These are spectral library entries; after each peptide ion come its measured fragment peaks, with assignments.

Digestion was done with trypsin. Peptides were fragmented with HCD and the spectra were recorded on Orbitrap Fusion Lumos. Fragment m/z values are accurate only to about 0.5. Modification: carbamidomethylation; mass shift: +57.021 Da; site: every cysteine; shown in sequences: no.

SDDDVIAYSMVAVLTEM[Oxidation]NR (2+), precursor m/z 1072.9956
949.54: 9999 [y8]
1500.77: 9018 [y13]
1436.74: 8237
1429.76: 8033 [y12]
1202.71: 7926
1266.66: 6774 [y11]
779.46: 6718 [y6]
532.25: 6534 [b5]
504.23: 6327 [a5]
433.16: 6263 [b4]
1365.74: 5793
716.50: 5717 [b7]
666.29: 5374 [y5]
1267.64: 5203
878.41: 5167 [y7]
1501.74: 4880 [y13 isotope]
1430.80: 4497 [y12 isotope]
814.44: 4378
863.73: 4354
1437.85: 4318
776.46: 4302
879.43: 4258
1179.65: 4047 [y10]
1366.69: 3977
885.55: 3917
715.26: 3696
1613.83: 3602 [y14]
1048.60: 3578 [y9]
698.65: 3508
514.19: 3486 [b5-H2O]
730.24: 3459
819.11: 3385
1203.69: 3337
732.30: 3333
772.90: 3132
688.34: 3094 [a7]
950.59: 3084 [y8 isotope]
719.41: 3074
906.13: 3064
780.53: 3016 [y6 isotope]
829.17: 3006
817.81: 2976
1549.86: 2976
645.31: 2958 [b6]
415.05: 2930 [b4-H2O]
771.52: 2892
1614.95: 2884 [y14 isotope]
614.79: 2880
587.59: 2865
1115.67: 2859
984.56: 2837
799.35: 2827
784.24: 2787
682.17: 2775
743.55: 2749
726.54: 2735
764.89: 2695
757.68: 2679
713.29: 2665
720.51: 2564
741.31: 2560
722.93: 2550
603.18: 2510
1055.61: 2490
Reliability: 0.99

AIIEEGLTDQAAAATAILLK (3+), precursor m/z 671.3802
800.58: 9999 [y8]
871.63: 8246 [y9]
729.52: 7817 [y7]
157.08: 5034 [a2]
942.57: 4790 [y10 or b9]
658.51: 4670 [y6]
872.60: 4282 [y9 isotope]
801.54: 4155 [y8 isotope]
185.08: 3925 [b2]
512.28: 3132
730.49: 2976 [y7 isotope]
943.59: 2903
726.44: 2900 [b7]
298.22: 2605 [b3]
373.31: 2580 [y3]
427.34: 2507 [b4]
613.40: 2494 [b6]
557.40: 2485 [y5]
571.47: 2232 [b11^2+]
1070.59: 2226 [b10]
643.36: 2126
486.46: 2032 [y4]
558.28: 2031
429.27: 1830
827.45: 1758 [b8]
243.16: 1710 [y2-NH3]
659.48: 1698 [y6 isotope]
541.38: 1671
556.37: 1647 [b5]
957.50: 1590
540.40: 1544 [y5-NH3]
244.11: 1515
345.18: 1507
428.29: 1494
542.35: 1481
399.26: 1472 [a4]
1071.61: 1422 [b10 isotope]
479.35: 1352
443.31: 1317
644.26: 1251
480.44: 1196
499.36: 1188
471.45: 1167
809.49: 1141 [b8-H2O]
372.24: 1140
1141.59: 1116 [b11]
727.45: 1089 [b7 isotope]
260.21: 1078 [y2]
494.28: 1071
828.45: 1069 [b8 isotope]
383.23: 1063
886.44: 1058
515.31: 1037
536.00: 1036 [y11^2+ or b10^2+]
1286.79: 1017 [y13]
514.36: 1010
357.23: 1008
411.22: 1004
873.56: 995
386.26: 984
513.33: 983
315.17: 958
830.51: 934
612.39: 928
Reliability: 0.99

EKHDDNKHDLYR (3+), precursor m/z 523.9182
518.25: 9999 [parent-H2O^3+]
657.04: 4665 [y10^2+]
352.30: 2186 [y5^2+]
438.47: 2062 [y10^3+]
506.39: 2043
588.49: 1843 [y9^2+]
512.61: 1830
417.35: 1477
566.38: 1399 [y4]
505.39: 1330
703.40: 1286 [y5]
501.22: 1206
473.47: 1061 [y7^2+]
833.47: 1039
451.38: 964 [y3]
648.02: 925 [y10-H2O^2+]
657.98: 920
514.61: 865
481.11: 780
240.13: 772
515.38: 681
507.33: 625
474.42: 591
704.48: 583 [y5 isotope]
567.31: 555 [y4 isotope]
484.49: 521
648.85: 500
493.74: 497
502.36: 483
492.23: 483
607.27: 477
416.19: 471
185.13: 437
365.21: 429
531.27: 424
834.47: 419
475.32: 406
432.50: 403
547.35: 400
862.40: 389
464.55: 384
485.34: 382
418.15: 375
231.11: 373
452.30: 371 [y3 isotope]
589.31: 361
359.21: 341
258.21: 333 [b2]
721.29: 318
245.12: 311
849.39: 311
488.25: 310
732.46: 301
610.26: 295
377.23: 293 [b3-H2O]
253.11: 280
465.42: 276
175.11: 274 [y1]
454.34: 256
248.14: 246
353.13: 240
580.13: 240
222.14: 239
479.96: 226
Reliability: 0.99

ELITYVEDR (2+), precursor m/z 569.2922
782.45: 9999 [y6]
681.39: 5092 [y5]
895.53: 4262 [y7]
783.42: 3610 [y6 isotope]
215.19: 3486 [a2]
518.31: 3354 [y4]
243.12: 2817 [b2]
896.51: 2059 [y7 isotope]
682.40: 1568 [y5 isotope]
893.52: 1328
217.15: 1315
419.25: 1301 [y3]
439.32: 1202 [b4-H2O]
421.24: 1077
175.12: 886 [y1]
290.17: 874 [y2]
519.21: 846 [y4 isotope]
197.16: 842
794.48: 803
245.13: 677
894.63: 654
225.13: 640 [b2-H2O]
723.40: 530
237.20: 401
764.37: 379 [y6-H2O]
338.24: 353 [b3-H2O]
216.21: 319
265.13: 312
187.19: 287
244.14: 284
877.53: 281 [y7-H2O]
420.22: 275 [y3 isotope]
310.21: 272
795.49: 269
551.48: 269
356.20: 264 [b3]
172.07: 255
333.24: 248
560.20: 239
561.26: 237
792.40: 231
440.34: 229 [b4-H2O isotope]
818.47: 220
738.46: 218
784.37: 212
422.26: 208
819.50: 207
402.27: 197
360.17: 197
765.36: 190
235.11: 178
501.25: 173
556.36: 170
878.43: 169
584.34: 168
683.45: 157
218.13: 156
344.18: 156
724.40: 152
291.19: 152
457.47: 149
227.19: 138
384.20: 138
214.36: 138
Reliability: 0.99

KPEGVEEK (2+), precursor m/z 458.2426
787.40: 9999 [y7]
788.43: 4636 [y7 isotope]
449.61: 3894 [parent-H2O^2+]
394.37: 2899 [y7^2+ or b4-H2O]
624.39: 2412
640.36: 2199 [b6]
769.46: 2073 [b7]
690.39: 2065 [y6]
312.75: 1810
450.25: 1655
641.39: 1643
561.34: 1568 [y5]
258.16: 1468 [y2-H2O]
276.19: 1407 [y2]
265.08: 1393
770.41: 1326
660.39: 1248
512.27: 1190
247.12: 887
355.19: 777 [b3]
691.39: 759 [y6 isotope]
440.98: 741
511.26: 677 [b5]
226.16: 650 [b2]
257.14: 632
562.30: 589 [y5 isotope]
405.35: 587 [y3]
398.20: 575
623.31: 575 [b6-NH3]
364.20: 512
531.38: 512
659.35: 475
337.18: 456 [b3-H2O]
752.43: 446 [b7-NH3]
513.20: 434
387.19: 429 [y3-H2O]
209.18: 427 [b2-NH3]
229.08: 425
383.23: 421
240.19: 407
642.32: 404
365.11: 403
672.38: 399 [y6-H2O]
613.31: 395
303.37: 394
378.53: 389
384.37: 376
418.22: 375
829.48: 355
786.56: 344
259.17: 332
338.19: 331
362.49: 331
622.32: 330 [b6-H2O]
356.17: 322
741.49: 322
466.19: 318
751.45: 315 [b7-H2O]
422.99: 314
369.34: 314
386.18: 311
395.27: 308
227.13: 302
789.41: 301
Reliability: 0.99

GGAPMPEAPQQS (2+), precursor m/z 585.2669
459.23: 9999 [y4]
756.44: 7336 [y7]
567.42: 5634
244.14: 5279
414.23: 4826 [b5]
576.53: 4703 [parent-H2O^2+]
201.07: 4661
526.29: 4269
442.26: 4178
226.15: 3962
354.21: 3920
283.14: 3755 [b4]
530.34: 3746 [y5]
523.27: 3622
338.18: 3560
742.50: 3351
711.41: 3332 [b8]
298.15: 3321
215.16: 3298
216.15: 3291
575.70: 3099
243.17: 3073
557.20: 3006
386.19: 2989 [a5]
651.36: 2838
460.32: 2824 [y4 isotope]
227.15: 2680
766.44: 2669
472.20: 2587
751.28: 2512
355.19: 2474
757.36: 2426 [y7 isotope]
455.21: 2419
387.30: 2362
234.21: 2352 [y2]
540.32: 2347
532.51: 2309
684.38: 2263
841.60: 2189
614.44: 2143
926.48: 2099
297.22: 2088
425.14: 2085
186.09: 2074 [b3]
739.43: 2074 [y7-NH3]
173.10: 2055
240.13: 2047
217.11: 1960
231.10: 1960
326.26: 1919
597.37: 1912
412.24: 1906
343.14: 1876
894.45: 1843
695.43: 1825
175.14: 1786
402.21: 1781
229.12: 1768
463.85: 1760
339.14: 1745
568.30: 1744
867.44: 1740
488.59: 1739
566.62: 1718
Reliability: 0.99